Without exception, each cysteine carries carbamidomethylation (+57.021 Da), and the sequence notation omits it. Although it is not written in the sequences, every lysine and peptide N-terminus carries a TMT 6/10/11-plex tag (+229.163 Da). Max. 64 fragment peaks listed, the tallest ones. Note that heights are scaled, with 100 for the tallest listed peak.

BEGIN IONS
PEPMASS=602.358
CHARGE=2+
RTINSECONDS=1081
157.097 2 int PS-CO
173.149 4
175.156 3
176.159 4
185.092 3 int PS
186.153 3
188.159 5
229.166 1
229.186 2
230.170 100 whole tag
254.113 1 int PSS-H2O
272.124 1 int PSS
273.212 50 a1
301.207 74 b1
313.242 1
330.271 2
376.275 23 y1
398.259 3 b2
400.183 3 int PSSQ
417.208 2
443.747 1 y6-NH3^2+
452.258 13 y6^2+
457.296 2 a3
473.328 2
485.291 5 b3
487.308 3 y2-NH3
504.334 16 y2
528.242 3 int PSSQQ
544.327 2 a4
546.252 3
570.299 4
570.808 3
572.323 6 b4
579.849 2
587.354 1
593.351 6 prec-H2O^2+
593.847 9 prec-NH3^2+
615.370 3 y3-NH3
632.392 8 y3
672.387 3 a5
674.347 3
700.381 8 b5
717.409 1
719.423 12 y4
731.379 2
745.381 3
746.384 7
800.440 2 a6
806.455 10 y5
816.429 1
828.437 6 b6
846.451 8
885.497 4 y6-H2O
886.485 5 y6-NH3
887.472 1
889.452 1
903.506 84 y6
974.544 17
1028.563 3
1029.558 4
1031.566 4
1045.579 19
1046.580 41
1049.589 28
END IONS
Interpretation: APSSQQK [0.99]
Modifications: only the fixed ones | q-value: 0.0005 | From protein: Actin filament-associated protein 1 (Afap1, Q80YS6) | Location: 530-536 | Protein's organism: Mus musculus | Measured neutral mass: 1202.701 Da | Order taken from the database: none

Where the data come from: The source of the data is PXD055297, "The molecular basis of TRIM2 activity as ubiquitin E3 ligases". Species listed for the study: Homo sapiens and Mus musculus. The sample: method: TMT isobaric labelling, high pH reversed-phase fractionation, nanoLC-MS/MS DDA; fraction: fraction 10. The digestion used trypsin. Ions fragmented via HCD.